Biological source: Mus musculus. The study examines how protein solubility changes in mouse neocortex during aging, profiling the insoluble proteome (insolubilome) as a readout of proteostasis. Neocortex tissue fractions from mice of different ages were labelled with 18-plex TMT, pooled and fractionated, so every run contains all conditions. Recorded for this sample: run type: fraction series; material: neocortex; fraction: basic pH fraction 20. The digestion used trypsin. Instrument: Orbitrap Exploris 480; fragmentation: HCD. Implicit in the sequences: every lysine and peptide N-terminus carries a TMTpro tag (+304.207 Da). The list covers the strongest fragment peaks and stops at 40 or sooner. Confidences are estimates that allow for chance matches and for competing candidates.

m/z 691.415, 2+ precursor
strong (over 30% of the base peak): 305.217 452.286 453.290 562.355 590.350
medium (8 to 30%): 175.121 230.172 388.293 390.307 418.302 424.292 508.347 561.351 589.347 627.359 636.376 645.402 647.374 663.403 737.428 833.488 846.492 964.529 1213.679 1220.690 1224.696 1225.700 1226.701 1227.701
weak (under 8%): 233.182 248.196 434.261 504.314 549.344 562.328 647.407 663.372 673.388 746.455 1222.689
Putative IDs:
#1 IMSTHGK (good, 90%)
PTMs: only the fixed ones
Elemental formula: C48[13C]14H106N12[15N]4O16S
Share of listed intensity explained: 20%
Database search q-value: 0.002
From protein: Armadillo repeat-containing protein 8 (Armc8, Q9DBR3)
Protein positions: 548-554
Residues whose order the peaks leave open: G6-K7
Interpreted peaks: y2 +GK at 508.347, y3 +H at 645.402, y4 +T at 746.455, y5 +S at 833.488, y6 +M at 964.529, b1 +I at 418.302, b2 +M at 549.344, b3 +S at 636.376, b4 +T at 737.428, a1 at 390.307, cleaved tag at 305.217